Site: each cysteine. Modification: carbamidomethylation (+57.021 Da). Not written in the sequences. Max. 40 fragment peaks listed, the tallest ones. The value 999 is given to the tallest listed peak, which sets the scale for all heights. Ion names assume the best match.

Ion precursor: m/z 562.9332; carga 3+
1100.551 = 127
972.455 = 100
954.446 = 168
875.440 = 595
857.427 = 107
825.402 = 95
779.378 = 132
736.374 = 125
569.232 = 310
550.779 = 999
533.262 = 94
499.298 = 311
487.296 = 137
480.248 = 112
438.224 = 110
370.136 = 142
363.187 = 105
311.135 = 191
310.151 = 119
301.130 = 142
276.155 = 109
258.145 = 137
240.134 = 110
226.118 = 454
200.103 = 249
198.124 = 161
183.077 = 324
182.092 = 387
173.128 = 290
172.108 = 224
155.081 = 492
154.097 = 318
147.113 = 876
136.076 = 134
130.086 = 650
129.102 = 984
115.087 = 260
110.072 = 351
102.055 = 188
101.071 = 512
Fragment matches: y9 2+ at 550.779 | y1-H2O at 129.102 | y1 at 147.113 | y1-NH3 at 130.086 | y7 at 875.440 | a1 at 101.071 | internal PQ at 226.118 | b2-H2O at 182.092 | b2-NH3 at 183.077 | b6-H2O at 569.232 | b2 at 200.103 | a2 at 172.108 | b3-NH3 at 311.135 | Imm-E at 102.055 | internal PQ-CO at 198.124 | y2-H2O at 258.145 | y9 at 1100.551 | b3-H2O at 310.151 | y7 2+ at 438.224 | y2 at 276.155 | y7-H2O at 857.427 | y3 at 363.187 | b10 2+ at 533.262
Suggested sequence: QAQGSDPQPRCVSEK (99%)
Modifications: only the fixed ones
Elemental formula: C67H111N23O26S
Calculated monoisotopic mass: 1685.7791 Da
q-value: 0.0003
From protein: Sphingomyelin phosphodiesterase 4 (Smpd4, Q6ZPR5)
Protein positions: 414-428
Neutral mass: 1685.778 Da
Residues whose order the peaks leave open: Q1-A2, Q3-D6, P7-Q8, P9-R10, C11-V12

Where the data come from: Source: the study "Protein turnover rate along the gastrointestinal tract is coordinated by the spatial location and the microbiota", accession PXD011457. Origin (species): Mus musculus. Experimental condition: fraction: SAX fraction pH 11. Digest: trypsin. Dissociation method: HCD.